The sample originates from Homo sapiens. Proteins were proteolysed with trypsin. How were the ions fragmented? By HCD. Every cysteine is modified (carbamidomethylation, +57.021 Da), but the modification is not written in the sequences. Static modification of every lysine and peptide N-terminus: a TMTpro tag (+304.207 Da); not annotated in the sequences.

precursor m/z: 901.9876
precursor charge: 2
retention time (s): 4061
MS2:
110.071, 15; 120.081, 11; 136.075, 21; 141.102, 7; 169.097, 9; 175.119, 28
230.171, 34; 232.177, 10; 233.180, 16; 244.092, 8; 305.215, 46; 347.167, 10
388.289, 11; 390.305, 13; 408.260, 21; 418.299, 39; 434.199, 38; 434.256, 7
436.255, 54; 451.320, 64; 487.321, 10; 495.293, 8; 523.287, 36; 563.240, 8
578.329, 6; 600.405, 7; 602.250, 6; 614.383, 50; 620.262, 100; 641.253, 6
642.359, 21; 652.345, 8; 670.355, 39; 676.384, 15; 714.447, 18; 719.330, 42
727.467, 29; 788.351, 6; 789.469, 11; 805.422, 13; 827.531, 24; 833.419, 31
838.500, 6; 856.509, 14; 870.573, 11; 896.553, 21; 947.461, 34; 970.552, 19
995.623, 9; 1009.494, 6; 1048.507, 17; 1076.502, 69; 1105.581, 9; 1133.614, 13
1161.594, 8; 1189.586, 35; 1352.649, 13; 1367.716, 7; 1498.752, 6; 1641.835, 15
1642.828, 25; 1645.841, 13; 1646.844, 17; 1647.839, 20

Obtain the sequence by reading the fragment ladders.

The 2+ precursor ion, m/z 901.9876, has neutral mass 1801.961 Da.

Beginning at water plus a proton (19.018), read the y ions from the C-terminus:
y1 451.320: +432.302 = K(+304.21)
y2 614.383: +163.063 = Y
y3 727.467: +113.084 = L/I
y4 856.509: +129.042 = E
y5 970.552: +114.043 = N
y6 1133.614: +163.062 = Y
y8 1367.716: +234.102 = a gap that could be A + Y, or F + S, or H + P
MH+ exceeds the last y ion by 435.25, corresponding to M with the terminal +304.21

b ladder (N-terminus first), start = proton (1.007):
b1 436.255: +435.248 = M with the terminal +304.21
b2 523.287: +87.032 = S
b3 670.355: +147.068 = F
b4 833.419: +163.064 = Y
b5 947.461: +114.042 = N
b6 1076.502: +129.041 = E
b7 1189.586: +113.084 = L/I
b8 1352.649: +163.063 = Y
Last b ion to MH+ minus water: 432.31 = K(+304.21)

Matched to MSFYNELYK, 1801.957 Da calc. Telling L from I takes more than these masses.

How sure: 0.99
Assignments: y1 at 451.320 | y2 at 614.383 | y3 at 727.467 | y4 at 856.509 | y5 at 970.552 | y6 at 1133.614 | y8 at 1367.716 | b1 at 436.255 | b2 at 523.287 | b3 at 670.355 | b4 at 833.419 | b5 at 947.461 | b6 at 1076.502 | b7 at 1189.586 | b8 at 1352.649 | y4-H2O at 838.500 | b3-H2O at 652.345 | a1 at 408.260 | a2 at 495.293 | a3 at 642.359 | a4 at 805.422 | a6 at 1048.507 | a7 at 1161.594 | internal NE at 244.092 | imm(F) at 120.081 | imm(Y) at 136.075 | whole tag at 305.215